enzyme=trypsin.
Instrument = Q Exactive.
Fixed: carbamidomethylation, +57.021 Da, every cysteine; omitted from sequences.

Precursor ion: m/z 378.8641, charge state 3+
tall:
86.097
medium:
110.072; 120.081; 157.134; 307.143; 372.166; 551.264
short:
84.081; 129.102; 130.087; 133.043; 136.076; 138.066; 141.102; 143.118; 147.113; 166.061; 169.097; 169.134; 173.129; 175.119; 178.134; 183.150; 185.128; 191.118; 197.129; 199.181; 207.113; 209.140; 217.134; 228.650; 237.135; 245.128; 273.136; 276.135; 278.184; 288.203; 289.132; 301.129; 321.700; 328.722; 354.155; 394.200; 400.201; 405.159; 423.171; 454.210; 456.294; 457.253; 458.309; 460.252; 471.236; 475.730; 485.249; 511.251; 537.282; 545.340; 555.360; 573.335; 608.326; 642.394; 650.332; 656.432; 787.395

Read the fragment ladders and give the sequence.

Precursor record: m/z 378.8641 | charge 3+ | neutral mass 1133.570 Da.

y ladder from the C-terminus, baseline water + proton = 19.018:
y1 147.113: +128.095 = K
y2 307.143: +160.030 = C(+57.02)
y3 454.210: +147.067 = F
y4 551.264: +97.054 = P
y5 650.332: +99.068 = V
y6 787.395: +137.063 = H
MH+ minus the last y ion: 347.18 = a gap, left open

b series (read from the N-terminus; start 1.007, a proton):
b2 185.128: +184.121 = a gap that could be A + L/I
b4 485.249: +300.121 = a gap that could be H + Y, or N + W

Joining the ladders at b 185.128 and y 787.395: 163.06 = Y

Partial sequence: [gap 184.121]YHVPFCK.

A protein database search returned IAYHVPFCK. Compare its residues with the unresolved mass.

IA weighs 184.121, for the gap of 184.121.
The whole peptide comes to 1133.569 Da, against 1133.570 measured.

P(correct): 0.99
Matched peaks:
y1	147.113
y2	307.143
y3	454.210
y4	551.264
y4^2	276.135
y5	650.332
y6	787.395
y6^2	394.200
y7^2	475.730
y8^2	511.251
b2	185.128
b4	485.249
y1-18	129.102
y1-17	130.087
y2-18	289.132
a2	157.134
a4	457.253
internal VP-28	169.134
internal VP	197.129
internal HV-28	209.140
internal PF-28	217.134
internal HV	237.135
internal PF	245.128
internal YH-28	273.136
internal YH	301.129
internal AYH	372.166
internal YHV	400.201
internal PFC	405.159
internal AYHV	471.236
imm K-17	84.081
imm L/I	86.097
imm H	110.072
imm F	120.081
imm C(cam)	133.043
imm Y	136.076